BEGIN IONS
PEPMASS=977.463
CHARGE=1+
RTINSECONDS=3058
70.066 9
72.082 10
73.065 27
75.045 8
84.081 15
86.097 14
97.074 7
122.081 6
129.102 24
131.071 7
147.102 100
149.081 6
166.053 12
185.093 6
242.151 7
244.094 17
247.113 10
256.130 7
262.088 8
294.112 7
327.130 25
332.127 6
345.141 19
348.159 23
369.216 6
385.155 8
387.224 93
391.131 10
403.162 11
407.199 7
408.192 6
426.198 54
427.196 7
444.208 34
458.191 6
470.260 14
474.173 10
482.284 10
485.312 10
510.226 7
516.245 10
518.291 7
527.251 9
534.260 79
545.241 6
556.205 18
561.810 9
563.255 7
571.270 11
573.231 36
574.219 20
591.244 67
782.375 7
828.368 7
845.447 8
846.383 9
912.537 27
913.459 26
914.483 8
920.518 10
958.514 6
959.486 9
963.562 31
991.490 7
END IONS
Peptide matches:
1) NETVM[Oxidation]PSAL (prob. 0.99)
Molecular formula: C40H68N10O16S
Bonds covered: 4 of 8
Measured neutral mass: 976.456 Da
Stretches of unproven order: N1-E2, P6-L9
What each peak is:
387.224  y(4)
534.260  y(5)
591.244  b(5)
426.198  b(4)-H2O
573.231  b(5)-H2O
444.208  b(4)
913.459  p-CH4SO
348.159  internal TVM[Oxidation]
574.219  b(5)-NH3
345.141  b(3)
244.094  b(2)
470.260  y(5)-CH4SO
86.097  imm(L/I)
403.162  internal M[Oxidation]PSA
516.245  y(5)-H2O
247.113  internal VM[Oxidation]
72.082  imm(V)
70.066  imm(P)
256.130  internal PSA
369.216  y(4)-H2O
185.093  internal PS
332.127  internal M[Oxidation]PS

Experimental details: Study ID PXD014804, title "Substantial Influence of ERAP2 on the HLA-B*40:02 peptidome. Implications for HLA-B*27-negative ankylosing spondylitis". Organism of origin: Homo sapiens. The study asks how the aminopeptidase ERAP2 shapes the peptide repertoire presented by HLA-B*40:02, an MHC class I allele linked to ankylosing spondylitis. HLA-B*40:02-bound peptides from wild-type and CRISPR ERAP2-knockout C1R-B*40:02 transfectant cells were compared by label-free quantitative LC-MS/MS, with three independent preparations per cell line. Recorded for this sample: strain: HMy2.C1R transfected with HLA-B*40:02; material: B lymphoblastoid cells; extract: HLA class I-bound peptides (W6/32 immunoaffinity, acid elution). No digest: the peptides were measured without adding a protease. Spectra from Q Exactive, fragmentation method HCD.